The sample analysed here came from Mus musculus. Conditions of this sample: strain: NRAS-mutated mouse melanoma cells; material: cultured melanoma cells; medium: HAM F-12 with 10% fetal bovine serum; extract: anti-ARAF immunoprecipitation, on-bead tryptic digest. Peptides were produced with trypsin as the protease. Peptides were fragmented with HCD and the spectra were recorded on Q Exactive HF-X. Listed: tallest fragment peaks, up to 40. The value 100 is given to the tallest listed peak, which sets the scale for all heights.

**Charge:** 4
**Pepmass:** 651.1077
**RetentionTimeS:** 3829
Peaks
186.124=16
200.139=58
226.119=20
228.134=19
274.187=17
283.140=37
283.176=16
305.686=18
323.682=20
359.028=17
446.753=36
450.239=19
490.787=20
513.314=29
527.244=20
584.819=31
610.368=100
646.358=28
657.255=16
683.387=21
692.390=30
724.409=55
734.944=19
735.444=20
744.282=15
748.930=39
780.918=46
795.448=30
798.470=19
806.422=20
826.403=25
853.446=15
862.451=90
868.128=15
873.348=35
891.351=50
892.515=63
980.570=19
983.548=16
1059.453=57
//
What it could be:
#1 ADPGIPPPPRAPAPVPPGTVTQVDVR: tentative
Observed mass: 2600.402 Da
Assignments:
| m/z | ion |
|---|---|
| 274.19 | y2 |
| 584.82 | y11(2+) |
Apparently also in the isolation window: DQEHFSFPAPANPPLQR (3+), giving y4 513.31, y5 610.37, y6 724.41, y7 795.45, b9 1059.45